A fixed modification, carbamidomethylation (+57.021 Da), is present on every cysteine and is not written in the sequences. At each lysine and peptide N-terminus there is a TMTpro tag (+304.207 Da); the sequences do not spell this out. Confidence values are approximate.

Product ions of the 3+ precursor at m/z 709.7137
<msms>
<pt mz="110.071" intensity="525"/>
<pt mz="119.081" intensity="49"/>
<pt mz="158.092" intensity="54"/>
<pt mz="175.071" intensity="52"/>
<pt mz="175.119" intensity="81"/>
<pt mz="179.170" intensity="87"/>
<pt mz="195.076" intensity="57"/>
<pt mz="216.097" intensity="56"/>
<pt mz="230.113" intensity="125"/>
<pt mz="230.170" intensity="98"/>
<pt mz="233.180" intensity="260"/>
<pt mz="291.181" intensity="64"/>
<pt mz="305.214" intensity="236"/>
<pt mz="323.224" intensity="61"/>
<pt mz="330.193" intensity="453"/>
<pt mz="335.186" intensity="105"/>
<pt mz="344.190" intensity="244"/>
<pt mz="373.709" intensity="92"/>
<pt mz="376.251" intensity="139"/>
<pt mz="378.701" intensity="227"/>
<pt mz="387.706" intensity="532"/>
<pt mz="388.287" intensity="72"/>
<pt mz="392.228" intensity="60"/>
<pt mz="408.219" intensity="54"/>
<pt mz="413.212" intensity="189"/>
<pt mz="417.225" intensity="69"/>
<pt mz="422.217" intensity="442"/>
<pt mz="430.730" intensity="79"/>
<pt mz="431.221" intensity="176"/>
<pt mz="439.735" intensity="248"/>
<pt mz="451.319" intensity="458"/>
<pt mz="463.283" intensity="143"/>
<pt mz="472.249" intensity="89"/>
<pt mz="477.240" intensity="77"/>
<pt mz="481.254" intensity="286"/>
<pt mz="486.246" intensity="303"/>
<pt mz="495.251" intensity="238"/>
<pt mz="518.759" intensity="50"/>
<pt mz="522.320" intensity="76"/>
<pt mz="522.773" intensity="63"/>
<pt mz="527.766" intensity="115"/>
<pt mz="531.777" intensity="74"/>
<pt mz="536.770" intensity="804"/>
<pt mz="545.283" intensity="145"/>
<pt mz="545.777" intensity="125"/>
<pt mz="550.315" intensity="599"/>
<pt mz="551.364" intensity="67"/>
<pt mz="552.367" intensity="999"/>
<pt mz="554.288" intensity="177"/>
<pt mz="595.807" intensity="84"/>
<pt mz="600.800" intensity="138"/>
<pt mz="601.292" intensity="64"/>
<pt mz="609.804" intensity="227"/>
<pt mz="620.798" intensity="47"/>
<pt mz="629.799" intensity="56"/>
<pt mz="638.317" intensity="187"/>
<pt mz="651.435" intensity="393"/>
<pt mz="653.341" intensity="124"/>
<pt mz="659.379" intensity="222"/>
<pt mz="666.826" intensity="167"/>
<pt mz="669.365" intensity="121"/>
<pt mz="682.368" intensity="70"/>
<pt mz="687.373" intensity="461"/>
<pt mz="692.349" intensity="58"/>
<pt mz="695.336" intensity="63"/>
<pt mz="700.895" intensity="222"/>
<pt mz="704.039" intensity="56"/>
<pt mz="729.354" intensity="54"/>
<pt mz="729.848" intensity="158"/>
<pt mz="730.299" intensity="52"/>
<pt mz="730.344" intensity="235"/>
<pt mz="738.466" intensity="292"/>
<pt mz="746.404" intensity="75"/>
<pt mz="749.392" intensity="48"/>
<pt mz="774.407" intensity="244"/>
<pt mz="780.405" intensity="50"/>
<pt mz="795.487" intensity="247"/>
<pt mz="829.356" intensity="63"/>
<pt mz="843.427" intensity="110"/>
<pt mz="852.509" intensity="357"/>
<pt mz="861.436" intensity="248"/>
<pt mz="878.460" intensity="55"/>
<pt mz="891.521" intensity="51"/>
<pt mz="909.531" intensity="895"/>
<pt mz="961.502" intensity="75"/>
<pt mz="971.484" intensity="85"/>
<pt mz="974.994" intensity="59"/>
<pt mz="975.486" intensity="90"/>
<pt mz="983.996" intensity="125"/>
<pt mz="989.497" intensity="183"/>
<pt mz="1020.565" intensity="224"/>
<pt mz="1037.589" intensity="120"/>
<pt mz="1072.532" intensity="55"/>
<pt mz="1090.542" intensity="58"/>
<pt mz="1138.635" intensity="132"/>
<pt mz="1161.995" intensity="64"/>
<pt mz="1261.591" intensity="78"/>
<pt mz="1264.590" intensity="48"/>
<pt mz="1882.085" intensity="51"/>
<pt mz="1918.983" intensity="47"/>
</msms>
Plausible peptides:
1. ASSHSSQTQGGGSVTK [99%]
Modifications: only the fixed ones | Formula: C75[13C]14H149N23[15N]4O32 | Mass error: -1.0 ppm | Intensity explained: 72% | Bond coverage: 15 of 15 | Taxon: Homo sapiens | Order not shown by the fragments: none
Labelled peaks: y1 at 451.319, y2 at 552.367, y3 at 651.435, y4 at 738.466, y5 at 795.487, y6 at 852.509, y7 at 909.531, y8 at 1037.589, y9 at 1138.635, b1 at 376.251, b2 at 463.283, b3 at 550.315, b4 at 687.373, b4²⁺ at 344.190, b5 at 774.407, b5²⁺ at 387.706, b6 at 861.436, b6²⁺ at 431.221, b7 at 989.497, b7²⁺ at 495.251, b8 at 1090.542, b8²⁺ at 545.777, b9²⁺ at 609.804, b10²⁺ at 638.317, b11²⁺ at 666.826, b12²⁺ at 695.336, y7-H2O at 891.521, y8-NH3 at 1020.565, y13-H2O²⁺ at 780.405, b4-H2O at 669.365, b4-H2O²⁺ at 335.186, b5-H2O²⁺ at 378.701, b6-H2O at 843.427, b6-H2O²⁺ at 422.217, b7-H2O at 971.484, b7-H2O²⁺ at 486.246, b8-H2O at 1072.532, b8-H2O²⁺ at 536.770, b9-H2O²⁺ at 600.800, b9-NH3²⁺ at 601.292, b10-NH3²⁺ at 629.799, b13-H2O²⁺ at 729.848, b13-NH3²⁺ at 730.344, a3 at 522.320, a4 at 659.379, a7 at 961.502, p-NH3³⁺ at 704.039, int. SS at 175.071, int. SQ at 216.097, int. QT at 230.113, immonium H at 110.071, tag ion at 305.214

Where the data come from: Species sampled: Homo sapiens. Protease: trypsin. Acquired on Orbitrap Exploris 480 with HCD.